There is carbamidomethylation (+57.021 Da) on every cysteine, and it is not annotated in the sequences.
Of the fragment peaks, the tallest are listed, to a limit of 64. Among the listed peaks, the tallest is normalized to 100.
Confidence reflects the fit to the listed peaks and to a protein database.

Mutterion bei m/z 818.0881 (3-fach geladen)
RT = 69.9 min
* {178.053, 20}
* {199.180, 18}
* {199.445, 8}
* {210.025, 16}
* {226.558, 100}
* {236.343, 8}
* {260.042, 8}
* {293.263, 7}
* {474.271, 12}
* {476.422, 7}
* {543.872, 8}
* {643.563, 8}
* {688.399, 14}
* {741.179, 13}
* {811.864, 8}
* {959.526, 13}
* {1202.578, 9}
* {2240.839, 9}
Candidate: IIAQAEHWTTVNEGDVTIGIER (about even, 60%); else something unlisted (about even, 40%)
Annotated peaks:
* {178.053, 20} "unassigned"
* {199.180, 18} "a2"
* {199.445, 8} "unassigned"
* {210.025, 16} "unassigned"
* {226.558, 100} "unassigned"
* {236.343, 8} "unassigned"
* {260.042, 8} "unassigned"
* {293.263, 7} "unassigned"
* {474.271, 12} "y4"
* {476.422, 7} "unassigned"
* {543.872, 8} "unassigned"
* {643.563, 8} "unassigned"
* {688.399, 14} "y6"
* {741.179, 13} "unassigned"
* {811.864, 8} "unassigned"
* {959.526, 13} "y9"
* {1202.578, 9} "y11"
* {2240.839, 9} "unassigned"

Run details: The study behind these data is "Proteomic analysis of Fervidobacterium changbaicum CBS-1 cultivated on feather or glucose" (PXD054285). Sampled organism(s): Fervidobacterium changbaicum. Recorded for this sample: strain: CBS-1; genome: CP026721. The sample was digested using trypsin. Spectra from Orbitrap Exploris 480.